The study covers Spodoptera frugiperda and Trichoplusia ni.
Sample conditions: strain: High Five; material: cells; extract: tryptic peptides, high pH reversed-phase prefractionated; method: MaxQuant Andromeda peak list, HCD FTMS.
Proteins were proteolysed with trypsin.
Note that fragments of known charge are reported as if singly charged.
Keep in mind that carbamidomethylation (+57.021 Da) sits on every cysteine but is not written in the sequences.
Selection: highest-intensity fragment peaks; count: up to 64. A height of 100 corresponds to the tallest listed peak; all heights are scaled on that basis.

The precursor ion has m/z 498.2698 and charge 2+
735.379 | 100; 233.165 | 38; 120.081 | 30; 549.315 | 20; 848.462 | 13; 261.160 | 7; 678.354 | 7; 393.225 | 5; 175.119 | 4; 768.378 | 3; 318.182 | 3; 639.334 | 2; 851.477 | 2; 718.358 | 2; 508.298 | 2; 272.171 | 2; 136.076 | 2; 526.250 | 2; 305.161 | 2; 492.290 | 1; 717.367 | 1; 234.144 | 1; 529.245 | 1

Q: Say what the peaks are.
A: y_1 +R (175.119), y_3 +AF (393.225), y_4 +V (492.290), y_5 +G (549.315), y_6 +E (678.354), y_7 +G (735.379), y_8 +L (848.462), b_2 +FL (261.160), b_3 +G (318.182), y_2-17 (305.161), y_7-18 (717.367), y_7-17 (718.358), a_2 (233.165), imm. F (120.081)

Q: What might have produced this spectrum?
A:
- FLGEGVAFR [confident]

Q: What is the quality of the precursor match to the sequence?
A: Since the calculated m/z is 498.2691, the error works out to +1.4 ppm.

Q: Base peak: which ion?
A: Ion y_7 is the peak at m/z 735.379: the last 7 residues (GEGVAFR), charge 1+.

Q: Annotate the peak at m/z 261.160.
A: m/z 261.160 = b_2; the first 2 residues (FL), charge 1+.